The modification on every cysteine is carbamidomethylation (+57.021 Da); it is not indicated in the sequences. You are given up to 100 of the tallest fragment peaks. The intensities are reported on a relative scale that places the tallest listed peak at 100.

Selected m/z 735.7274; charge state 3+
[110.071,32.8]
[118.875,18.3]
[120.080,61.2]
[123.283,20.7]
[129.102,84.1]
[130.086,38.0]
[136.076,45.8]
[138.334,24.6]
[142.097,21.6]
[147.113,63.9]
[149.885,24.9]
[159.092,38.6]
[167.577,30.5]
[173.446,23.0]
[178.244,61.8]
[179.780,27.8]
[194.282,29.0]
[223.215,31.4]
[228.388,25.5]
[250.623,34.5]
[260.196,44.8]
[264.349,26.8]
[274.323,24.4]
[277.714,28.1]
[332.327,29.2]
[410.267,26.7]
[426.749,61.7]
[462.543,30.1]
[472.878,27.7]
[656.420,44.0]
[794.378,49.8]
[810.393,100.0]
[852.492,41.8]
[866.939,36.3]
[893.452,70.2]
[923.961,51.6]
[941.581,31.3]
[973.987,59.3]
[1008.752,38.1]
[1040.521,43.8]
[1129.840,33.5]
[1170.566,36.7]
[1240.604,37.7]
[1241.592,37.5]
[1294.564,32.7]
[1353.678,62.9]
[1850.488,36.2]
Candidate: [Acetyl]-RGFEVYVFEALHEIGGVLK
P(correct): 0.60
Alternatives: none
Identified fragments: 147.11 [y1], 260.20 [y2], 852.49 [y8], 426.75 [y8 2+], 794.38 [b6], 893.45 [b7], 1040.52 [b8], 1240.60 [b10], 1353.68 [b11], 810.39 [b13 2+], 866.94 [b14 2+], 923.96 [b16 2+], 129.10 [y1-H2O], 130.09 [y1-NH3], 110.07 [immonium H], 120.08 [immonium F], 136.08 [immonium Y]

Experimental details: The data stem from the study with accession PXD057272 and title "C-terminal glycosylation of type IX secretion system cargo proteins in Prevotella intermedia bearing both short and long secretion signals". Species: Prevotella intermedia ATCC 25611 = DSM 20706. Sample conditions: strain: ATCC 25611; medium: brain-heart infusion and tryptic soy broth with hemin, vitamin K and cysteine; time: 24 h growth. The proteins had been digested by trypsin. MS used: Orbitrap Fusion Lumos.